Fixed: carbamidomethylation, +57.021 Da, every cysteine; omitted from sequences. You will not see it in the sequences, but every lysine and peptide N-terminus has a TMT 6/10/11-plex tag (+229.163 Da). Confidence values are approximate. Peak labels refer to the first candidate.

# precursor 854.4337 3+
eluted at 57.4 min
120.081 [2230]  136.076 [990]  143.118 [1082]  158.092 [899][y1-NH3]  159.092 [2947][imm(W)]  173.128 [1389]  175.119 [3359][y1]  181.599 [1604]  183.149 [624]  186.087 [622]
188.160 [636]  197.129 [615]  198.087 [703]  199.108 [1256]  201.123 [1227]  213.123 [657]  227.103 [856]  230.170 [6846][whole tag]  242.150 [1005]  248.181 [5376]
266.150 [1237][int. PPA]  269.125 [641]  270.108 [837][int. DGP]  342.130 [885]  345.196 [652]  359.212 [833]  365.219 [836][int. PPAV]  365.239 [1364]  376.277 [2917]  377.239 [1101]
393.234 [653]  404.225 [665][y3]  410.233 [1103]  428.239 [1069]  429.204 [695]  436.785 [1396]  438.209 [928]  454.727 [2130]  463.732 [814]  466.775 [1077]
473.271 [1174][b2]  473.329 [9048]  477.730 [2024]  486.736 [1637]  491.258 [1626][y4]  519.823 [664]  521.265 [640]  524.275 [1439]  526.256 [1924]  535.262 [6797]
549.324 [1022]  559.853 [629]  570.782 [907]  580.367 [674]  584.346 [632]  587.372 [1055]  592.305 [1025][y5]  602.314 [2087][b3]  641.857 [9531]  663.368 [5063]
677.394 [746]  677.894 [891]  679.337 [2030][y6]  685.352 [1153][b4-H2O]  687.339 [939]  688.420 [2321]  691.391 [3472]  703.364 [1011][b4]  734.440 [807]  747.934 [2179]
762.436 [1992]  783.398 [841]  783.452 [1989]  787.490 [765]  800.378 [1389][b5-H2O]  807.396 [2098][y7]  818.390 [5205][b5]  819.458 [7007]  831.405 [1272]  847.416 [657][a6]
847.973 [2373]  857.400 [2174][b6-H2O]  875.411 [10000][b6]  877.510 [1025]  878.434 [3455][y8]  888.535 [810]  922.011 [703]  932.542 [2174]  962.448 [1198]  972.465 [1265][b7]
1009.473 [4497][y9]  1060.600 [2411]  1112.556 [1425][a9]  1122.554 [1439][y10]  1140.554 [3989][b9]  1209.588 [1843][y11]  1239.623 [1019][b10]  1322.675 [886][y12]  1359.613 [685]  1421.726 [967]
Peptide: GWETDGPPAVLSIMAQSTSTQR - 0.99
Mods: only the fixed ones; Chemical formula: C107[13C]4H178N29[15N]O37S; Intensity explained: 36%; Cleavages seen: 18 of 21; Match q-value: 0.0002; Order not fixed by the main ion series: G1-W2, P8-A9, T20-Q21
Another precursor seems to contribute: FTANVGIQIVGDDLTVTNPK (3+), giving 376.277: y1, 473.329: y2, 549.324: b3, 587.372: y3, 663.368: b4, 688.420: y4, 762.436: b5, 787.490: y5, 819.458: b6, 888.535: y6, 932.542: b7, 1060.600: b8

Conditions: The sample was obtained from Rattus norvegicus. Recorded for this sample: material: whole brain. Peptides were generated by digestion with trypsin. Spectra were recorded on Orbitrap Fusion using HCD fragmentation.